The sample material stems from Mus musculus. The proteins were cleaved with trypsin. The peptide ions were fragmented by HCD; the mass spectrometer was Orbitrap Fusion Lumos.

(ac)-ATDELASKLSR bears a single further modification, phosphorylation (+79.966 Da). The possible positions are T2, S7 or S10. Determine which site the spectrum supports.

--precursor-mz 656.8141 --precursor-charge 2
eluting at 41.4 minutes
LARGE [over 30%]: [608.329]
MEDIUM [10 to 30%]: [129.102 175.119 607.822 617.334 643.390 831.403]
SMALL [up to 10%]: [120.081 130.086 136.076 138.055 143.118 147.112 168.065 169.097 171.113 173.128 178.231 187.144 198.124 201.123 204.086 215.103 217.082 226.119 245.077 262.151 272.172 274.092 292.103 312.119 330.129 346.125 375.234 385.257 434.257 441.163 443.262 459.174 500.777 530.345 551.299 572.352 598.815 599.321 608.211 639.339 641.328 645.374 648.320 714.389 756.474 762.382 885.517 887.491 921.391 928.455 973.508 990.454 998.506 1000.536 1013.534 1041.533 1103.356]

S7 carries the modification: (ac)-ATDELAS(ph)KLSR. Placement on S7 fits y2 at 262.151 and y3 at 375.234; placement on S10 does not. Ion evidence (b2 at 215.103, b3 at 330.129 and b4 at 459.174) fits S7, not T2.

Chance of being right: 99%
Annotation: 175.12 (y1 +R), 262.15 (y2 +S), 375.23 (y3 +L), 215.10 (b2 +(ac)-AT), 330.13 (b3 +D), 459.17 (b4 +E), 572.35 (y5-H3PO4), 643.39 (y6-H3PO4), 756.47 (y7-H3PO4), 885.52 (y8-H3PO4), 443.26 (y8-H3PO4^2+), 1000.54 (y9-H3PO4), 500.78 (y9-H3PO4^2+), 551.30 (y10-H3PO4^2+), 312.12 (b3-H2O), 441.16 (b4-H2O), 607.82 (precursor-H3PO4^2+), 346.13 (internal-TDE)